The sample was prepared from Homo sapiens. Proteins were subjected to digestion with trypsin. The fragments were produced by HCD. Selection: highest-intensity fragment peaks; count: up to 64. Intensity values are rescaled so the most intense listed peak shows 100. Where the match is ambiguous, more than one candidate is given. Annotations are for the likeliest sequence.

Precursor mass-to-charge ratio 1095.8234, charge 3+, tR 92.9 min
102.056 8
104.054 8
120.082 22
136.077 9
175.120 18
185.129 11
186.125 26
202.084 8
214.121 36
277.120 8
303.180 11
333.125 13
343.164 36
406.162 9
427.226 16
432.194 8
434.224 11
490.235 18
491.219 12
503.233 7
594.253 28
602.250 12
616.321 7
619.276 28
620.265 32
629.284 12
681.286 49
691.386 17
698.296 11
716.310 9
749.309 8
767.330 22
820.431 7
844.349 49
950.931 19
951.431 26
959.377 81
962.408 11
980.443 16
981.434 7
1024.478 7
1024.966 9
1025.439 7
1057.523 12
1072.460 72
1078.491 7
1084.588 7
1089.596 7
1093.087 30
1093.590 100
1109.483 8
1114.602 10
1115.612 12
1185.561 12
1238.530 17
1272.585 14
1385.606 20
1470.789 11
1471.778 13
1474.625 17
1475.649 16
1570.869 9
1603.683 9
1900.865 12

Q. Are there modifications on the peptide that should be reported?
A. Yes: carbamidomethylation on C24.

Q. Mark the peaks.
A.
immonium E	102.06
immonium M	104.05
immonium F	120.08
immonium Y	136.08
y1	175.12
a2	186.13
b2	214.12
EF internal	277.12
y2	303.18
b3	343.16
EFE internal	406.16
y3	434.22
b4	490.24
EPTY internal	491.22
y4	594.25
b5-NH3	602.25
b5	619.28
PTYEE internal	620.27
PSLESD internal	629.28
y5	681.29
PTYEEF internal	767.33
y6	844.35
y16^2	950.93
y16^2 13C	951.43
y7	959.38
b8	980.44
y8	1072.46
b9	1109.48
b10	1238.53
y10	1272.59
b11	1385.61
y13	1603.68
y16	1900.87

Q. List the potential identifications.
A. NVEFEPTYEEFPSLESDSLLDYSC[Carbamidomethyl]MQR (near certain, 99%)

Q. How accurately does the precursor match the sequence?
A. The error is +9.7 ppm relative to the theoretical m/z of 1095.8128.

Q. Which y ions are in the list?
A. y1, y2, y3, y4, y5, y6, y7, y8, y10, y13 and y16.